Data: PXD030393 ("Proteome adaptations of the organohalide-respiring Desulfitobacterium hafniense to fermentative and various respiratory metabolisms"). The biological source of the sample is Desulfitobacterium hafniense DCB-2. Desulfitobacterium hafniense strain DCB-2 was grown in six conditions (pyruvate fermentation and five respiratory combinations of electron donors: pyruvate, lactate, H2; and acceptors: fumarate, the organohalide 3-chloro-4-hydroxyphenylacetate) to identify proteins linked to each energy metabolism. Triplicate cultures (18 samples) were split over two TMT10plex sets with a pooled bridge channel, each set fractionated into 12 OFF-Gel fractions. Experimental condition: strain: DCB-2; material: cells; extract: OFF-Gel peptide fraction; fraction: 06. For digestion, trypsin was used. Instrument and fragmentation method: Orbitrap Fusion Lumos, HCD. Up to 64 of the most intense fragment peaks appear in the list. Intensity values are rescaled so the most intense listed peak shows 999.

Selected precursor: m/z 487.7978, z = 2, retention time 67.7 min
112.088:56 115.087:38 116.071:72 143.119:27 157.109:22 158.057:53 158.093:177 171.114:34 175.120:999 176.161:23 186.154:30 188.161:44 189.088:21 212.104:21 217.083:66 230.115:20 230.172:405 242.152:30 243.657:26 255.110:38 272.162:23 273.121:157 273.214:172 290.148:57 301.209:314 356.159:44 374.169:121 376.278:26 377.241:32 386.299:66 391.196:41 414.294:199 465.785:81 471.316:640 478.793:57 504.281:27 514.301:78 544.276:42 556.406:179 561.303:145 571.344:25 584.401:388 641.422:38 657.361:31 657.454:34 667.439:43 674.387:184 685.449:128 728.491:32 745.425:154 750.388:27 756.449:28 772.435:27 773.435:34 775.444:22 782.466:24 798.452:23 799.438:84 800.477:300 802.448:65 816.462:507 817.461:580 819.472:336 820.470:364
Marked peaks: 112.088 (imm. R-NH3), 143.119 (internal LG-CO), 157.109 (y1-H2O), 158.093 (y1-NH3), 171.114 (internal LG), 175.120 (y1), 189.088 (internal TD-CO), 217.083 (internal TD), 230.172 (whole tag), 272.162 (internal GLT), 273.121 (y2-NH3), 273.214 (a1), 290.148 (y2), 301.209 (b1), 374.169 (y3-NH3), 386.299 (a2), 391.196 (y3), 414.294 (b2), 471.316 (b3), 478.793 (precursor-H2O++), 504.281 (y4), 544.276 (y5-NH3), 556.406 (a4), 561.303 (y5), 584.401 (b4), 657.361 (y6-NH3), 657.454 (a5), 667.439 (b5-H2O), 674.387 (y6), 685.449 (b5), 782.466 (b6-H2O), 800.477 (b6)
Top candidate: [+229.1629]-ALGLTDR
ID confidence: secure, 99%
Mods: a TMT 6/10/11-plex tag on the N-terminus; Monoisotopic mass: 973.5759 Da; Explained intensity: 63%; Bonds covered: 6 of 6; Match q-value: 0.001; Protein match: Dihydroxy-acid dehydratase (ilvD, B8FU95); Position in protein: 21-27